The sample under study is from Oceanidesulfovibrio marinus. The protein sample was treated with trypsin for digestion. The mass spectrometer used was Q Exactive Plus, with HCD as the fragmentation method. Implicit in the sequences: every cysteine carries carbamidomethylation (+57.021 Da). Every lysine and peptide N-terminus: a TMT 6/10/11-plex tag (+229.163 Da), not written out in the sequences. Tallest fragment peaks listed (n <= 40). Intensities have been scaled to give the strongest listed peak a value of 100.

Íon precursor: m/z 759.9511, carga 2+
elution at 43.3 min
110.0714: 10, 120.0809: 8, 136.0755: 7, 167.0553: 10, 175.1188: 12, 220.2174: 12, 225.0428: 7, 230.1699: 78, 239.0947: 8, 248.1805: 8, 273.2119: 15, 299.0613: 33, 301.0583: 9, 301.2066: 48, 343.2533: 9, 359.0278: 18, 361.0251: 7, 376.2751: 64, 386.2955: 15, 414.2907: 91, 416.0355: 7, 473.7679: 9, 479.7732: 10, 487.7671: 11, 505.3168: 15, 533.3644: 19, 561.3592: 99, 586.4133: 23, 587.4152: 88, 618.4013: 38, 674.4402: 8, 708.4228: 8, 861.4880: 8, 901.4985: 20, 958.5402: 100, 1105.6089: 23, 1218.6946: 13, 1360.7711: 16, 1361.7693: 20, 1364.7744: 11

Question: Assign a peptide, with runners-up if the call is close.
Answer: ALFPGADIEK [near certain]

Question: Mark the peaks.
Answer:
958.54	y7
561.36	b3
414.29	b2
230.17	intact tag
376.28	y1
301.21	b1
618.40	y3
1105.61	y8
901.50	b7
533.36	a3
505.32	y2
273.21	a1
386.30	a2
1218.69	y9
479.77	y7++
861.49	y6
120.08	immonium F

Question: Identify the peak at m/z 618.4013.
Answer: m/z 618.4013 is due to y3, that is, the last 3 residues (IEK), charge 1+.

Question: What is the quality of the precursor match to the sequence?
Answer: The error is +1.1 ppm relative to the theoretical m/z of 759.9502.

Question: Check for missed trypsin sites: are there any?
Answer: Count: 0.

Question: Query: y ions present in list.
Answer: y1, y2, y3, y6, y7, y8 and y9.